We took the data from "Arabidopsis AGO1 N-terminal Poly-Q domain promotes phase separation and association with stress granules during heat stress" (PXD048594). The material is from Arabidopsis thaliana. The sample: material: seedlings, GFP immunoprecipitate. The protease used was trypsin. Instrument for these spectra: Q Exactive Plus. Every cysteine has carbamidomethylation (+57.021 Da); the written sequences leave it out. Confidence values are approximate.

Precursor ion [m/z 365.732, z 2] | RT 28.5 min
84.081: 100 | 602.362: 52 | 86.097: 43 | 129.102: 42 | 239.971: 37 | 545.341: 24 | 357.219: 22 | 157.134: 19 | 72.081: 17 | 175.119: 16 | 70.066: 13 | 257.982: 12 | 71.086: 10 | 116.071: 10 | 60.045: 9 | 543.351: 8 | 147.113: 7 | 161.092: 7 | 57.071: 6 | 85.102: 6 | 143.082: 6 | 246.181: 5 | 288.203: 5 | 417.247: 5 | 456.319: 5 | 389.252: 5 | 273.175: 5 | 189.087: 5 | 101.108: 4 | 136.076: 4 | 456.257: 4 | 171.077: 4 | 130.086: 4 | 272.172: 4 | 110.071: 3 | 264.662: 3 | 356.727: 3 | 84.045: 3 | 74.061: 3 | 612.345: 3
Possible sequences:
1. KGGVTLR [about even, 50%]
2. KGASVIR [about even, 45%]
Identified fragments, assuming the first:
imm V	72.081
imm T	74.061
imm K-NH3	84.081
imm L/I	86.097
a1	101.108
y1	175.119
y5-NH3^2	264.662
y5^2	273.175
y2	288.203
prec-H2O^2	356.727
prec-NH3^2	357.219
y3	389.252
y5	545.341
y6	602.362